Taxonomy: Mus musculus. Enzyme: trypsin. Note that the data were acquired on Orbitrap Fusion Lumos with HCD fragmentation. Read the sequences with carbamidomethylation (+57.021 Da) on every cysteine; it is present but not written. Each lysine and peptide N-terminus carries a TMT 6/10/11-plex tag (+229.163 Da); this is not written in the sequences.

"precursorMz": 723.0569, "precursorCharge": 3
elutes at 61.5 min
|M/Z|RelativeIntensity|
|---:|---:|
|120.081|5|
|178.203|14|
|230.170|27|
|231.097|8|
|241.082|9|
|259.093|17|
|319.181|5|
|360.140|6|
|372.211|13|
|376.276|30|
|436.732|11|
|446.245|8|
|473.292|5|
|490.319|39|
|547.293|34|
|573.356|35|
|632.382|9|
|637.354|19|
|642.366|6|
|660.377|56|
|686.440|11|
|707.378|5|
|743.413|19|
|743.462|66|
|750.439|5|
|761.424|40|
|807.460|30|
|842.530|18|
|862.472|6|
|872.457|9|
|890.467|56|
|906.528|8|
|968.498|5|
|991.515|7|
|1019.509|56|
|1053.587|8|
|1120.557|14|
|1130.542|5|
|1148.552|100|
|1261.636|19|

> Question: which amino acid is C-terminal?
Residue: lysine (K).

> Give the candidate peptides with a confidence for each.
- SETITEEELVGLM(+15.99)NK (0.99)

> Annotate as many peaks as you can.
230.170 cleaved tag
231.097 internal-ET
241.082 internal-EE-H2O
259.093 internal-EE
319.181 y3++
360.140 internal-TEE
376.276 y1
446.245 b2
473.292 y2-NH3
490.319 y2
547.293 b3
573.356 y3-CH4SO
632.382 a4
637.354 y3
642.366 b4-H2O
660.377 b4
686.440 y4-CH4SO
743.413 b5-H2O
743.462 y5-CH4SO
750.439 y4
761.424 b5
807.460 y5
842.530 y6-CH4SO
862.472 a6
872.457 b6-H2O
890.467 b6
906.528 y6
991.515 a7
1019.509 b7
1120.557 a8
1130.542 b8-H2O
1148.552 b8
1261.636 b9

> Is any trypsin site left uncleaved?
None were missed.